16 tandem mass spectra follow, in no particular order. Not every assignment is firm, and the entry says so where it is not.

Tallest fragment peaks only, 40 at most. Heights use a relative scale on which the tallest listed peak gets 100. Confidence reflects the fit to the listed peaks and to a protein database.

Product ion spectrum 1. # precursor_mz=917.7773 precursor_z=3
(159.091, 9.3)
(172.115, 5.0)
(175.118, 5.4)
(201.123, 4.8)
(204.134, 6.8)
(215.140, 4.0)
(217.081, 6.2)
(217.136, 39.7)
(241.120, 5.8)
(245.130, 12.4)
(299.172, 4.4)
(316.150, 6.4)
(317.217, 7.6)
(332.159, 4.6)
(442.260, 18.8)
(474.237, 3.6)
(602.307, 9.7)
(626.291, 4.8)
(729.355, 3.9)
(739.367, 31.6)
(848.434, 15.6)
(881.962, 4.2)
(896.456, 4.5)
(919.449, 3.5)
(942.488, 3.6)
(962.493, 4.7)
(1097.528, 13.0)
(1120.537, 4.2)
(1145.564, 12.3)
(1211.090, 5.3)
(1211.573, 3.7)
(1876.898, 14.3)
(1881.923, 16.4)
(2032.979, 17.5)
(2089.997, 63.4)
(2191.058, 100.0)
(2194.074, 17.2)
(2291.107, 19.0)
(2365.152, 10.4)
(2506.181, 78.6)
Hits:
1) MISEVTGGVSDTISYRDFVNMMLGK as its M+1 isotope (strong, 90%)
Interpreted peaks:
| m/z | ion |
|---|---|
| 204.134 | y2 |
| 317.217 | y3 |
| 1876.898 | y16 |
| 2032.979 | y18 |
| 2089.997 | y19 |
| 2191.058 | y20 |
| 1145.564 | y21^2+ |
| 2506.181 | y23 |
| 245.130 | b2 |
| 332.159 | b3 |
| 217.136 | a2 |
| 201.123 | int(IS) |
| 215.140 | int(TI) |
| 217.081 | int(SE) |
| 316.150 | int(SEV) |

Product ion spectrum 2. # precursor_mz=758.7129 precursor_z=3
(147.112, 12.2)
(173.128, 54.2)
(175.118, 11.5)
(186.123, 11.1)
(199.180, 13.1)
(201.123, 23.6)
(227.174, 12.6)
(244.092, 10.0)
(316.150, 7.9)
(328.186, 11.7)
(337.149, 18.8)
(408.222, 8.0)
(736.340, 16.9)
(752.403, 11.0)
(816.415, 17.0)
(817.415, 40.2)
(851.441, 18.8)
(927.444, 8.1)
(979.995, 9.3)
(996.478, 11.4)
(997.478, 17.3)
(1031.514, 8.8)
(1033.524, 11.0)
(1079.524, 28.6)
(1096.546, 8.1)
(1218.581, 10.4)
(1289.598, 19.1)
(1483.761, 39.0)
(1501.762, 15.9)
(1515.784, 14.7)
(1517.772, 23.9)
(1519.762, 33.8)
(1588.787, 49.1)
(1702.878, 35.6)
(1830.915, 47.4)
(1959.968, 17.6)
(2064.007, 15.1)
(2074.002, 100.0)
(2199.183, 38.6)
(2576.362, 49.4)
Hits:
1) SLDQEIARPLENEN[+0.9840]QEFLK (very weak, 35%)
2) SLDQEIARPLEN[+0.9840]ENQEFLK (very weak, 35%)
3) SLDQEIARPLENENQ[+0.9840]EFLK (very weak, 10%)
Interpreted peaks for the leading candidate:
| m/z | ion |
|---|---|
| 147.112 | y1 |
| 1588.787 | y13 |
| 851.441 | y14^2+ |
| 1830.915 | y15 |
| 979.995 | y16^2+ |
| 2074.002 | y17 |
| 201.123 | b2 |
| 316.150 | b3 |
| 173.128 | a2 |

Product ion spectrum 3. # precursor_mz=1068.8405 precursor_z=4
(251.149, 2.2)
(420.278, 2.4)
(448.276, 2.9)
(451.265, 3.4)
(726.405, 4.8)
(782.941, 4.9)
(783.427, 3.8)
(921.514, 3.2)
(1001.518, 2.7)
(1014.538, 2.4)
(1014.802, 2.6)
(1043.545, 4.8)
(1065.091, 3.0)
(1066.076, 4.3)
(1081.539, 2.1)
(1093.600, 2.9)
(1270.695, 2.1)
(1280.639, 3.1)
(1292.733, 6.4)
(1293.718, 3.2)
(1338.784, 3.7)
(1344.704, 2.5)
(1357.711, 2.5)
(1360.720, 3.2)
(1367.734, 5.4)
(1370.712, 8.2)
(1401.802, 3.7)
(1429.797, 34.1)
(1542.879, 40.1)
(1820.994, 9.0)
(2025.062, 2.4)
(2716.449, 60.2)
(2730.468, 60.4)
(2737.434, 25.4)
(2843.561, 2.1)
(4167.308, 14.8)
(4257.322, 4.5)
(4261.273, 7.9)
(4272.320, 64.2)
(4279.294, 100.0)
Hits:
1) LLSHC[+57.0215]LLVTLAAHLPAEFTPAVHASLDK[+14.0157]FLASVSTVLTSK (very weak, 25%)
2) LLSHC[+57.0215]LLVTLAAHLPAE[+14.0157]FTPAVHASLDKFLASVSTVLTSK (very weak, 5%)
3) LLSHC[+57.0215]LLVTLAAHLPAEFTPAVHASLD[+14.0157]KFLASVSTVLTSK (very weak, 5%)
Interpreted peaks for the leading candidate:
| m/z | ion |
|---|---|
| 448.276 | y4 |
| 2730.468 | y26 |
| 2843.561 | y27 |
| 451.265 | b4 |
| 1292.733 | b12 |
| 1429.797 | b13 |
| 1542.879 | b14 |
| 1401.802 | a13 |
| 4272.320 | prec |

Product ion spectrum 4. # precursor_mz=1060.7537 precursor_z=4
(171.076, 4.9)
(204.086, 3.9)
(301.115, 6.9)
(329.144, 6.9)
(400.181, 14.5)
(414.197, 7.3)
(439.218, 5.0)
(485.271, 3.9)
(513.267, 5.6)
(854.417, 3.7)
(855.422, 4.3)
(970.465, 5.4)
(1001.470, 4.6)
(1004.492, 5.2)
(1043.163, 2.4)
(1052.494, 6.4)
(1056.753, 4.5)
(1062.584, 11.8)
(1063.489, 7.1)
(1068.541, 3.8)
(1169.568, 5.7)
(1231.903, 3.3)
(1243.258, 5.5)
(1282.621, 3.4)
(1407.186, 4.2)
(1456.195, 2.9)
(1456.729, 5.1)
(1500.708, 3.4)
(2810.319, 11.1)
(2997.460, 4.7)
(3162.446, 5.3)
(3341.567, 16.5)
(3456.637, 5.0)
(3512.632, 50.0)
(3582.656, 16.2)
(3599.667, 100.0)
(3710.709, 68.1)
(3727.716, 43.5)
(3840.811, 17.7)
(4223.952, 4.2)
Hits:
1) VDNALQSGNSQESVTEQDSKDSTYSLSSTLTLSK[+14.0157]ADYEK (very weak, 30%)
2) VDNALQSGNSQESVTEQDSKDSTYSLSSTLTLSKAD[+14.0157]YEK (very weak, 5%)
Interpreted peaks for the leading candidate:
| m/z | ion |
|---|---|
| 439.218 | y3 |
| 854.417 | y7 |
| 1068.541 | y9 |
| 1169.568 | y21^2+ |
| 2997.460 | y27 |
| 3341.567 | y30 |
| 3512.632 | y32 |
| 3599.667 | y33 |
| 3727.716 | y34 |
| 1243.258 | y34^3+ |
| 3840.811 | y35 |
| 329.144 | b3 |
| 400.181 | b4 |
| 513.267 | b5 |
| 1282.621 | y23-NH3^2+ |
| 3582.656 | y33-NH3 |
| 3710.709 | y34-NH3 |
| 485.271 | a5 |
| 301.115 | int(DNA) |
| 414.197 | int(DNAL) |

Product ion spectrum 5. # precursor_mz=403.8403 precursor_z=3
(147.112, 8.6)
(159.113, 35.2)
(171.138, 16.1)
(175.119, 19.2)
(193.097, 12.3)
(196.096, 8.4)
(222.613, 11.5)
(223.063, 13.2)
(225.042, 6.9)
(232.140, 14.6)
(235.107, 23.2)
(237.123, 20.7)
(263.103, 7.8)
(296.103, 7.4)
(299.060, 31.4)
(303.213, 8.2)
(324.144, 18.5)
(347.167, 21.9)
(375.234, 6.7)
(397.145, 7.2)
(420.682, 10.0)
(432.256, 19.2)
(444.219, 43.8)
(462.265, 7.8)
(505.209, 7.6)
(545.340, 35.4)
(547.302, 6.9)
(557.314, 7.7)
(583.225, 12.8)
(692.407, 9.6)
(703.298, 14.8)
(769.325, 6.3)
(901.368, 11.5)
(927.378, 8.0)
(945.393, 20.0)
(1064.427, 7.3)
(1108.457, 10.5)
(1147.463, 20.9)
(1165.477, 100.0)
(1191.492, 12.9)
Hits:
1) TYTESQSSLR with a calcium ion in place of two protons (+37.947 Da); the site is not settled (weak, 40%)
Interpreted peaks:
| m/z | ion |
|---|---|
| 175.119 | y1 |
| 375.234 | y3 |
| 462.265 | y4 |
| 945.393 | y8 |
| 1108.457 | y9 |
| 927.378 | y8-H2O |
| 237.123 | a2 |

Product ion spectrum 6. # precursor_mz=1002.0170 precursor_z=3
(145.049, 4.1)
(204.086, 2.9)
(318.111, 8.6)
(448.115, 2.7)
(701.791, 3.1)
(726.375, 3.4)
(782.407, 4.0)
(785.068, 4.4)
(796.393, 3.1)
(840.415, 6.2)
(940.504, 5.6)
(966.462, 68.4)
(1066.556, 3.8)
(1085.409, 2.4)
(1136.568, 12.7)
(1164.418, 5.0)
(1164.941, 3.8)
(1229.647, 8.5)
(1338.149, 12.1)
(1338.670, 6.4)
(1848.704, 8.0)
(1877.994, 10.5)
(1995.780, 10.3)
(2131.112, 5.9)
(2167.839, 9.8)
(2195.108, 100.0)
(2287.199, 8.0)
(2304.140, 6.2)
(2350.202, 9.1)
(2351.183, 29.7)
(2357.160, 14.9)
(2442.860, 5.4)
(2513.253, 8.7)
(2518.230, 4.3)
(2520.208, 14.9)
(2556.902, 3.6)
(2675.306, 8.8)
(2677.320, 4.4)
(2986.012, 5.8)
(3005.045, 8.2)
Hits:
1) C[+57.0215]N[+0.9840]GDNDC[+57.0215]GDFSDEDDC[+57.0215]ESEPRPPC[+57.0215]R (strong, 85%)
Interpreted peaks:
| m/z | ion |
|---|---|
| 782.407 | y6 |
| 701.791 | y11^2+ |
| 1848.704 | y15 |
| 1995.780 | y16 |
| 2167.839 | y18 |
| 1164.418 | y19^2+ |
| 2442.860 | y20 |
| 2556.902 | y21 |
| 448.115 | b4 |

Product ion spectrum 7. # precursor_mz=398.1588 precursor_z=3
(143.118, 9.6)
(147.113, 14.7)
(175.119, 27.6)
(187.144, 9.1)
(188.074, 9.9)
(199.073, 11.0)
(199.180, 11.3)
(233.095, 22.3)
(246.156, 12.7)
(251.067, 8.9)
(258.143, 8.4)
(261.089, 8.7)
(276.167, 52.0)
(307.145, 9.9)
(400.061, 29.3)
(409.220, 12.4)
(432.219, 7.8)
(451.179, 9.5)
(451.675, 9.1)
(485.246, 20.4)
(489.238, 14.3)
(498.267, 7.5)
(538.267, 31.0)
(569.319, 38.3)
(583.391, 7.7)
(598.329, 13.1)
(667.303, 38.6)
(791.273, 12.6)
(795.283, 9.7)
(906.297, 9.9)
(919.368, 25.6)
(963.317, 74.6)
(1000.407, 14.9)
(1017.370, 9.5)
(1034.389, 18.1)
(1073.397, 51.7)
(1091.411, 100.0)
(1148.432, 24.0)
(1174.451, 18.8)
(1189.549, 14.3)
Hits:
1) TGDAVEFQC[+57.0215]K with a calcium ion in place of two protons (+37.947 Da) (unlocalised) (strong, 90%)
Interpreted peaks:
| m/z | ion |
|---|---|
| 147.113 | y1 |
| 307.145 | y2 |
| 919.368 | y7 |
| 1034.389 | y8 |
| 1091.411 | y9 |
| 451.179 | y7-H2O^2+ |
| 451.675 | y7-NH3^2+ |
| 1017.370 | y8-NH3 |
| 1073.397 | y9-H2O |

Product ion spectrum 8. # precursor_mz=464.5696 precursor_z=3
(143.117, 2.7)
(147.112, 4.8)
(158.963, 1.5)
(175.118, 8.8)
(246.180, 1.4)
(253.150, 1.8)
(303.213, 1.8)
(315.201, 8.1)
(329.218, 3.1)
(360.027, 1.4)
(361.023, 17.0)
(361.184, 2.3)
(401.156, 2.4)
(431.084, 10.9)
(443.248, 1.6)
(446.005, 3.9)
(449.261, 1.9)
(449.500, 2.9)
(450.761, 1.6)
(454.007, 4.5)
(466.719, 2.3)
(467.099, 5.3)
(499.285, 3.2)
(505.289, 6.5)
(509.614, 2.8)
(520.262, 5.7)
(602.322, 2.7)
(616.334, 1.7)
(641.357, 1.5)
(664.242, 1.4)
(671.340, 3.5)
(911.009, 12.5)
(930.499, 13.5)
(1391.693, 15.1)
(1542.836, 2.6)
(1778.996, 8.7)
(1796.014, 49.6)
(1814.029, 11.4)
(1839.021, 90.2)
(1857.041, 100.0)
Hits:
1) VK[+14.0157]ADQDSEAMKR (very weak, 25%)
2) VKAD[+14.0157]QDSEAMKR (very weak, 5%)
3) VKADQD[+14.0157]SEAMKR (very weak, 5%)
Interpreted peaks for the leading candidate:
| m/z | ion |
|---|---|
| 175.118 | y1 |
| 303.213 | y2 |
| 505.289 | y4 |
| 253.150 | y4^2+ |
| 361.184 | y6^2+ |
| 671.340 | b6 |
| 1391.693 | prec |

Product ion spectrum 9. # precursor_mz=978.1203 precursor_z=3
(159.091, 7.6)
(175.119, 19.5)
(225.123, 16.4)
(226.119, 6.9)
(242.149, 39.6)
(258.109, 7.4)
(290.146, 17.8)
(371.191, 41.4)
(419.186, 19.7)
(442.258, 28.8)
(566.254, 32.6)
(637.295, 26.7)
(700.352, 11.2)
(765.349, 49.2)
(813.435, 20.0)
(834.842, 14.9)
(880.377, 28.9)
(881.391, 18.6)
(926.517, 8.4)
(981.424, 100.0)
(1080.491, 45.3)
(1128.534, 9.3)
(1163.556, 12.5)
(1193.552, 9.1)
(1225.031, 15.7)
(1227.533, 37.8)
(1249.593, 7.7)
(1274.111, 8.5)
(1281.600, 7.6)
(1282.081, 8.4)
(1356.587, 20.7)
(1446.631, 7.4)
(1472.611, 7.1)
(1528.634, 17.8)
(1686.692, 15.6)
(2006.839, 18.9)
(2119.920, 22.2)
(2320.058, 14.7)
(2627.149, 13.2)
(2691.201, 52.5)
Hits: no peptide assigned

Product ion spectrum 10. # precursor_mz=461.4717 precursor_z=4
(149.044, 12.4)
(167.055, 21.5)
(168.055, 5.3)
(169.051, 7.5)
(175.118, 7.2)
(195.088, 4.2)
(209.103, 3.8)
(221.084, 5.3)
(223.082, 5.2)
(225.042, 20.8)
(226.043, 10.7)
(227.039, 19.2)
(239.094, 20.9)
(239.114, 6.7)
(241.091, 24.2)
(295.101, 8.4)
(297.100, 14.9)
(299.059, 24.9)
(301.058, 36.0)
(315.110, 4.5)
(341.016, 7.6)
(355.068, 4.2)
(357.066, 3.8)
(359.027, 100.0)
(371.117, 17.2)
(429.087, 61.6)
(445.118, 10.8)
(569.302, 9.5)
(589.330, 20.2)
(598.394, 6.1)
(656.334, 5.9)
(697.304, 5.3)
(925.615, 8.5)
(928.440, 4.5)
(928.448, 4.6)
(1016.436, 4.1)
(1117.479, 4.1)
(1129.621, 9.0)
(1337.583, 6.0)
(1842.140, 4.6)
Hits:
1) APSRM[+15.9949]YGGHGSHVTS[+27.9949]VR (very weak, 10%)
2) APSRM[+15.9949]YGGHGSHVT[+27.9949]SVR (very weak, 10%)
3) AP[+15.9949]SRMYGGHGSHVT[+27.9949]SVR (very weak, 5%)
Interpreted peaks for the leading candidate:
| m/z | ion |
|---|---|
| 175.118 | y1 |
| 589.330 | y5 |
| 1117.479 | b11 |

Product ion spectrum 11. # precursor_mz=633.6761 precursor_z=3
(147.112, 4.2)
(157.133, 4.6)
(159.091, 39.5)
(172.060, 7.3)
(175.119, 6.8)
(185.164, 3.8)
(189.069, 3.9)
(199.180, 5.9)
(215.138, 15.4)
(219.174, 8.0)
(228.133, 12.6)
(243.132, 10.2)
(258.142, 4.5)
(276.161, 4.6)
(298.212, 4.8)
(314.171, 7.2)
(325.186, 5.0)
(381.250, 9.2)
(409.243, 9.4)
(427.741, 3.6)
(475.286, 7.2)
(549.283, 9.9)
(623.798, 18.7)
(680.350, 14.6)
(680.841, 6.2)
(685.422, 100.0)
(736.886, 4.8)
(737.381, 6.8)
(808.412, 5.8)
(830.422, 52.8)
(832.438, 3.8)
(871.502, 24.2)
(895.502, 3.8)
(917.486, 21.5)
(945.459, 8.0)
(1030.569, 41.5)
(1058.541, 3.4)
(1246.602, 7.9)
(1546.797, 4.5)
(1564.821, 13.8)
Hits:
1) ELAILLGMLDPAEK[+14.0157]DEK (weak, 60%)
2) ELAILLGMLDPAE[+14.0157]KDEK (very weak, 15%)
3) ELAILLGMLDPAEKD[+14.0157]EK (very weak, 10%)
Interpreted peaks for the leading candidate:
| m/z | ion |
|---|---|
| 147.112 | y1 |
| 276.161 | y2 |
| 830.422 | y7 |
| 945.459 | y8 |
| 1058.541 | y9 |
| 1246.602 | y11 |
| 623.798 | y11^2+ |
| 680.350 | y12^2+ |
| 736.886 | y13^2+ |
| 243.132 | b2 |
| 314.171 | b3 |
| 258.142 | y2-H2O |
| 409.243 | b4-H2O |
| 215.138 | a2 |
| 298.212 | int(LAI) |
| 737.381 | y13^2+ isotope |

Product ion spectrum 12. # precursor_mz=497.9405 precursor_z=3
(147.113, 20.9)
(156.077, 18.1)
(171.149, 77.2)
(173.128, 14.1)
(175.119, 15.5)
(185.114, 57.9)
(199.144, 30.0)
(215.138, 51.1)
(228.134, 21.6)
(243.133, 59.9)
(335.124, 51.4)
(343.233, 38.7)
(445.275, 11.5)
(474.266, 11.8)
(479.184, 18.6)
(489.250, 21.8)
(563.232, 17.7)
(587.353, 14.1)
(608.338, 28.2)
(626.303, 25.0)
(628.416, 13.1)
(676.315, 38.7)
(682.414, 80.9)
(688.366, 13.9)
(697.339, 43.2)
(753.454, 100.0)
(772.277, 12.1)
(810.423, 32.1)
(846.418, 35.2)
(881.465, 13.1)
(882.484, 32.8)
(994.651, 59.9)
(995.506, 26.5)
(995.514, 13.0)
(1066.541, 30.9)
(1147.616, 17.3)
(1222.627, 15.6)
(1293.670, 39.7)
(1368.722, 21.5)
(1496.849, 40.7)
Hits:
1) VVAGVANALAHK[+42.0106]YH (strong, 90%)
Interpreted peaks:
| m/z | ion |
|---|---|
| 156.077 | y1 |
| 489.250 | y3 |
| 626.303 | y4 |
| 697.339 | y5 |
| 810.423 | y6 |
| 881.465 | y7 |
| 995.506 | y8 |
| 1066.541 | y9 |
| 1222.627 | y11 |
| 1293.670 | y12 |
| 199.144 | b2 |
| 688.366 | y13-NH3^2+ |
| 171.149 | a2 |
| 228.134 | int(VAG) |

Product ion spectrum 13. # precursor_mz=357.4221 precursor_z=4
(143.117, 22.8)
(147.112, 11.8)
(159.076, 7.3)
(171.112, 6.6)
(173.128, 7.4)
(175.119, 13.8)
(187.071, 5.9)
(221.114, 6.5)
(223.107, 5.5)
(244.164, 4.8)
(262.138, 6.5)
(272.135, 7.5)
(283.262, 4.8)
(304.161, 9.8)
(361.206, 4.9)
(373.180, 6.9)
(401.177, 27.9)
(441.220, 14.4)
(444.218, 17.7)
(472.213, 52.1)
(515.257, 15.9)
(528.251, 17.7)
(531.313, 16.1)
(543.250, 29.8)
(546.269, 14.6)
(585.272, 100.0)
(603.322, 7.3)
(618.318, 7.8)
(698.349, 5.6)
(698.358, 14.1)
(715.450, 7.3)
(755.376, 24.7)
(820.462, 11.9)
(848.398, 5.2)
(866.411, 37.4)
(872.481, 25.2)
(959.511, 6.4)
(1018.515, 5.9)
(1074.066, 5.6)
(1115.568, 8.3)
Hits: no peptide assigned

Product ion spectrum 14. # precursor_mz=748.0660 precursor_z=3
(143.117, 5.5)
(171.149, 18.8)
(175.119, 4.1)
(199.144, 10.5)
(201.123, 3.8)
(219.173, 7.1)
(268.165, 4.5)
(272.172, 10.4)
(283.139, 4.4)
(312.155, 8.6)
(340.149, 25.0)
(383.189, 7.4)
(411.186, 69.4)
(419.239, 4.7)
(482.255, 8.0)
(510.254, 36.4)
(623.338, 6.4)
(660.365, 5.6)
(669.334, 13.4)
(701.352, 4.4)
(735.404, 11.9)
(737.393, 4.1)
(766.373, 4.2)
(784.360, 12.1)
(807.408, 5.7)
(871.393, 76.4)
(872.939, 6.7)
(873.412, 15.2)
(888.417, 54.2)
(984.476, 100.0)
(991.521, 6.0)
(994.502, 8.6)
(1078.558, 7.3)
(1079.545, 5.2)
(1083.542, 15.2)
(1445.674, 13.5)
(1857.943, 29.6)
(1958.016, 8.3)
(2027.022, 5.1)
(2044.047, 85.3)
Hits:
1) VVSVLTVVHQDWLNGK[+27.9949]EYK (very weak, 25%)
2) VVSVLTVVHQDWLNGKEYK[+27.9949] (very weak, 10%)
Interpreted peaks for the leading candidate:
| m/z | ion |
|---|---|
| 766.373 | y6 |
| 1445.674 | y11 |
| 872.939 | y14^2+ |
| 1857.943 | y15 |
| 2044.047 | y17 |
| 199.144 | b2 |
| 2027.022 | y17-NH3 |
| 268.165 | b3-H2O |
| 171.149 | a2 |

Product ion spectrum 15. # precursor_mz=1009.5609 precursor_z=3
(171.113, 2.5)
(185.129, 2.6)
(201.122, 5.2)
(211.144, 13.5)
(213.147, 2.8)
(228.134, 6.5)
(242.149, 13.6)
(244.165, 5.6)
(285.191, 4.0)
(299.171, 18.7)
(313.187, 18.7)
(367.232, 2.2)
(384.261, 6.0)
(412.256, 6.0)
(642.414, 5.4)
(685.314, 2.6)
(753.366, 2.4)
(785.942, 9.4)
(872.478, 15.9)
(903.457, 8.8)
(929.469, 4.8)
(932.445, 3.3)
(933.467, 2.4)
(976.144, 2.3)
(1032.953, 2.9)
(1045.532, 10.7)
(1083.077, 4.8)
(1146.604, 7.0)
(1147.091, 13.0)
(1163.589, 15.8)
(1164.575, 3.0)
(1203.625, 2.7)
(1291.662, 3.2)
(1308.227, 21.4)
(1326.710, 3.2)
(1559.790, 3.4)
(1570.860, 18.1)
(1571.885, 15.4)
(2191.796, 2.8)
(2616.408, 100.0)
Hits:
1) AIGAVPLIQGEYMIPC[+57.0215]EK[+14.0157]VSTLPAITLK (very weak, 30%)
2) AIGAVPLIQGEYMIPC[+57.0215]E[+14.0157]KVSTLPAITLK (very weak, 5%)
Interpreted peaks for the leading candidate:
| m/z | ion |
|---|---|
| 642.414 | y6 |
| 1570.860 | y14 |
| 785.942 | y14^2+ |
| 1146.604 | y20^2+ |
| 1308.227 | y23^2+ |
| 185.129 | b2 |
| 242.149 | b3 |
| 313.187 | b4 |
| 412.256 | b5 |
| 1045.532 | y18-NH3^2+ |
| 285.191 | a4 |
| 384.261 | a5 |
| 228.134 | int(GAV) |
| 299.171 | int(IQG) |

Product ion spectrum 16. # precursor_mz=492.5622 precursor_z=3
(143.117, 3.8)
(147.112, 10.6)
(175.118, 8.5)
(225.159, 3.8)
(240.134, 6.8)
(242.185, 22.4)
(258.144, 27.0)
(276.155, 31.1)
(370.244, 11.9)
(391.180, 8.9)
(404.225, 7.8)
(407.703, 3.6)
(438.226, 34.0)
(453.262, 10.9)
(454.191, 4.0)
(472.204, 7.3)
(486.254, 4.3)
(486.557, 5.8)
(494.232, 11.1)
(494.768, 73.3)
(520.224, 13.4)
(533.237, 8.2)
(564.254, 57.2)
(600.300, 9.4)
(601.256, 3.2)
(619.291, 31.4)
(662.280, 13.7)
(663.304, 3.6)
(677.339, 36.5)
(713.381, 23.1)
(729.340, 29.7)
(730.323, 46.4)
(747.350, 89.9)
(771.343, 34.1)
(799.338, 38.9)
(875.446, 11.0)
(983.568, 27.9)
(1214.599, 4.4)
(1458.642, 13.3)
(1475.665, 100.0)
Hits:
1) C[+57.0215]TK[+14.0157]EEHLC[+57.0215]TQR (moderate, 70%)
2) C[+57.0215]TKE[+14.0157]EHLC[+57.0215]TQR (very weak, 15%)
Interpreted peaks for the leading candidate:
| m/z | ion |
|---|---|
| 175.118 | y1 |
| 404.225 | y3 |
| 564.254 | y4 |
| 677.339 | y5 |
| 407.703 | y6^2+ |
| 1214.599 | y9 |
| 533.237 | b4 |
| 662.280 | b5 |
| 799.338 | b6 |
| 771.343 | a6 |
| 486.557 | prec-H2O^3+ |
| 1475.665 | prec |

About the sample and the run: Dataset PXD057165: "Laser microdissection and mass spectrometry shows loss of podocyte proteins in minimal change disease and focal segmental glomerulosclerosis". Taxonomy: Homo sapiens. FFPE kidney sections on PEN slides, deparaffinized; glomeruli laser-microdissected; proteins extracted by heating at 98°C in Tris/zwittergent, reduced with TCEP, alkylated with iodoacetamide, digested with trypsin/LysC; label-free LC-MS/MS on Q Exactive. Protease for the digest: trypsin. Data were collected on Q Exactive.